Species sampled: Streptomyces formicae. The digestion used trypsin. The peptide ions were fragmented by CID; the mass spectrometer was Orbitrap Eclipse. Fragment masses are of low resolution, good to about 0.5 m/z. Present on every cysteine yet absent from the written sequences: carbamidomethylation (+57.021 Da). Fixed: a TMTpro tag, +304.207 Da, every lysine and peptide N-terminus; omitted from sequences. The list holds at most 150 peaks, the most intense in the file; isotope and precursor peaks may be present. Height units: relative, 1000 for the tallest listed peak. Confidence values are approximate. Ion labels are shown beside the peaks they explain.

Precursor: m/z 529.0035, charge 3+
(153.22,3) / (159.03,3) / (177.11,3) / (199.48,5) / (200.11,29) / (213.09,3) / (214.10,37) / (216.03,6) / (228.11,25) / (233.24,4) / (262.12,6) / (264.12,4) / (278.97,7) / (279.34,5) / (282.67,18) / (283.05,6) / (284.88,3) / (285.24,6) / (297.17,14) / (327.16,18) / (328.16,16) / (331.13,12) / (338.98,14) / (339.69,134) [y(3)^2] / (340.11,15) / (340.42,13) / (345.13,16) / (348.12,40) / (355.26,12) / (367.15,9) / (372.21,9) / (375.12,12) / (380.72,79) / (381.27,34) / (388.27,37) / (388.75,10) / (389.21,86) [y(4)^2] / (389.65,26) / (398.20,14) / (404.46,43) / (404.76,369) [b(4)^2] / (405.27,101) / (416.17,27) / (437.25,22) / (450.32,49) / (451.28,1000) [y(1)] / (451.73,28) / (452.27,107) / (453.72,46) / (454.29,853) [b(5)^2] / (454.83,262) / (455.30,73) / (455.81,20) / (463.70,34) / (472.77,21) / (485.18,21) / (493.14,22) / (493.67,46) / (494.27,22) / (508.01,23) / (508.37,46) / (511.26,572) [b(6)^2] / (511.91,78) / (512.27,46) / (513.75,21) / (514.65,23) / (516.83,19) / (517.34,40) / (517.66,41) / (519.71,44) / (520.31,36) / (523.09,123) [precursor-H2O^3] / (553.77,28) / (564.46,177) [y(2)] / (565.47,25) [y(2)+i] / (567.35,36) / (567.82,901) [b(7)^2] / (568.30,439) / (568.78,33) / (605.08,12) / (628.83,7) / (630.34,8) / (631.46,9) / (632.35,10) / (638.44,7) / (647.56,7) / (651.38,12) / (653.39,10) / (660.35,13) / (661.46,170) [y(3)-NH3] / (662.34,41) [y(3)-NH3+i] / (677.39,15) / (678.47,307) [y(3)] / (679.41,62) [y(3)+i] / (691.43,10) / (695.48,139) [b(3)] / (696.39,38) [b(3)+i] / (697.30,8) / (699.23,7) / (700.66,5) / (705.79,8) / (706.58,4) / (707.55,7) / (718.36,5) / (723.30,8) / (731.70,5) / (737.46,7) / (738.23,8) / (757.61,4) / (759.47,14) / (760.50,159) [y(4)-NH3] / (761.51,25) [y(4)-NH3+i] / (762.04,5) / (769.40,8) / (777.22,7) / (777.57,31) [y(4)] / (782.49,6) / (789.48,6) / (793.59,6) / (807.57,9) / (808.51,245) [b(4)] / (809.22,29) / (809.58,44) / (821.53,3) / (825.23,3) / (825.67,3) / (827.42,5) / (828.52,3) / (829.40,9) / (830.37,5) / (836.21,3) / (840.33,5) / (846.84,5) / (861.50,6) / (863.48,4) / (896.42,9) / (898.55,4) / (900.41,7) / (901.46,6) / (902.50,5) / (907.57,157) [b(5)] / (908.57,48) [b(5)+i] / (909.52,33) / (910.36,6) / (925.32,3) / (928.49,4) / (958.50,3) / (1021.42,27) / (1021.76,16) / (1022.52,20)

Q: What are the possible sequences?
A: LNYLVNLK 0.99

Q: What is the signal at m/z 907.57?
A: The ion observed at m/z 907.57 is b(5). It represents the first 5 residues (LNYLV), charge 1+.

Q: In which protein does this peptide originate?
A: Biotin synthase (bioB, A0A291Q0Y7), residues 54 to 61.